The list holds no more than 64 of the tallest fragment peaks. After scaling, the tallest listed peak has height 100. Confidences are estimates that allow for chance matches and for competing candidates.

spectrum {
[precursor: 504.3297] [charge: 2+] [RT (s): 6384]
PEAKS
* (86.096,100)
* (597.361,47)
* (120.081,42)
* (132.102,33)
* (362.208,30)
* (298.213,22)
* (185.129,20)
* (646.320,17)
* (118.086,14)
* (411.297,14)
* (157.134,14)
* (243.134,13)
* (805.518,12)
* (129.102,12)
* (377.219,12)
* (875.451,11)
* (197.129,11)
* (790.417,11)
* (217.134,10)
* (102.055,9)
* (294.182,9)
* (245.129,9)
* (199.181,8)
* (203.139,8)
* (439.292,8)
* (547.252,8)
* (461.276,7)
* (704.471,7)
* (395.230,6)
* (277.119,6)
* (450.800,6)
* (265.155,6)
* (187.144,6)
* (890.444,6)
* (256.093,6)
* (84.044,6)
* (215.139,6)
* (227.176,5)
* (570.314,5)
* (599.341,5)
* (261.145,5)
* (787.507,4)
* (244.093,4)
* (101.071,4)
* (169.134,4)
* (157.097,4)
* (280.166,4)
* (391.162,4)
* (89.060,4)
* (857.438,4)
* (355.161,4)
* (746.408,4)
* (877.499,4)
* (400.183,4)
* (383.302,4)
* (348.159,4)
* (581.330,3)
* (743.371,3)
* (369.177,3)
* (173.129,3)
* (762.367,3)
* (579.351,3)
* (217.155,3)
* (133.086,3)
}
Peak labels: 203.139 is y2, 597.361 is y6, 185.129 is b2, 298.213 is b3, 411.297 is b4, 704.471 is b7, 805.518 is b8, 579.351 is y6-H2O, 787.507 is b8-H2O, 157.134 is a2, 383.302 is a4, 294.182 is int PPV, 395.230 is int PPVT, 86.096 is L/I immonium
Possible sequences:
- ALLLPPVTLA | near certain, 99%
Chemical formula: C49H86N10O12; Theoretical neutral mass: 1006.6427 Da; Error: +2.2 ppm; Explained intensity: 40%; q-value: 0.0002; From protein: Nicotinate-nucleotide pyrophosphorylase [carboxylating] (QPRT, Q15274); Order not fixed by the main ion series: A1-L2, P5-V7, L9-A10
Likely interfering peptide: GVQDFVPFV (2+), giving 118.086 is y1, 157.097 is b2, 265.155 is y2, 362.208 is y3, 400.183 is b4, 461.276 is y4, 547.252 is b5, 646.320 is b6, 743.371 is b7, 890.444 is b8

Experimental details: The biological material was derived from Homo sapiens. Conditions of this sample: run type: fraction series; strain: SK-N-MC expressing HLA-A*02:01; material: cells; health: Ewing sarcoma; treatment: interferon gamma; dose: 100 IU/mL; time: 24 h; extract: HLA class I peptides (bb7.2 immunoprecipitation); fraction: 4. Undigested sample; no protease applied. The spectra come from Orbitrap Fusion, and fragmentation was by HCD.